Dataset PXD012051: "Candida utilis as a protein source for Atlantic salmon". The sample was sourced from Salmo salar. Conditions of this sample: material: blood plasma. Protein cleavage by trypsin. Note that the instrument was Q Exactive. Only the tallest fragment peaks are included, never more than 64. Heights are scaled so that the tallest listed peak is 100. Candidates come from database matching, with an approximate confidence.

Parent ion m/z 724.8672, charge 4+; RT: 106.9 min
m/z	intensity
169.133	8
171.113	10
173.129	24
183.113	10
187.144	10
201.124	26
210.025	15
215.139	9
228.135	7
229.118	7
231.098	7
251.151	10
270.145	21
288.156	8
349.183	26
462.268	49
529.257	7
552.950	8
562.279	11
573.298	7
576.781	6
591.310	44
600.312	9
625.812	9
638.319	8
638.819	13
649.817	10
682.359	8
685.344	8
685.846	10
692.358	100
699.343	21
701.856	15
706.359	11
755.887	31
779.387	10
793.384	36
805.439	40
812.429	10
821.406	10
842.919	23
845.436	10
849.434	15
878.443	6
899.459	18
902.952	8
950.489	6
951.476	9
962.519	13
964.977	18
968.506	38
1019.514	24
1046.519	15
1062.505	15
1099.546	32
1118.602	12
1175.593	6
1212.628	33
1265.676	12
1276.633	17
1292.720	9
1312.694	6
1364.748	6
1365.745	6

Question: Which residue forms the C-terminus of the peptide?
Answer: Arginine [R].

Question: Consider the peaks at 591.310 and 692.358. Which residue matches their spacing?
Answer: The separation is 101.048, consistent with threonine (T) at residue mass 101.048.

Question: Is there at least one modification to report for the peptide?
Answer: No, nothing to report.

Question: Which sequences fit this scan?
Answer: SSLFVDRVDAKDDHVLMYLTELSSR (confidence 98%)

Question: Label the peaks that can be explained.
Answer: 349.183 y3, 462.268 y4, 591.310 y5, 692.358 y6, 805.439 y7, 968.506 y8, 1099.546 y9, 1212.628 y10, 288.156 b3, 1019.514 b9, 793.384 b14++, 529.257 b14+++, 842.919 b15++, 562.279 b15+++, 899.459 b16++, 964.977 b17++, 1046.519 b18++, 573.298 y5-H2O, 950.489 y8-H2O, 951.476 y8-NH3, 270.145 b3-H2O, 173.129 int(SL-CO), 183.113 int(SL-H2O), 187.144 int(LT-CO), 201.124 int(SL), 215.139 int(LT), 231.098 int(TE)

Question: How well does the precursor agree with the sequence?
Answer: The m/z calculates to 724.8682, so the error is -1.4 ppm.

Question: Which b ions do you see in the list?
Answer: b3, b9, b14, b15, b16, b17 and b18.

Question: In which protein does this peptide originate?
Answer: Alpha-2-macroglobulin (LOC106580921, A0A1S3NRT6), residues 1393 to 1417.

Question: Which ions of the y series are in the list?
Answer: y3, y4, y5, y6, y7, y8, y9 and y10.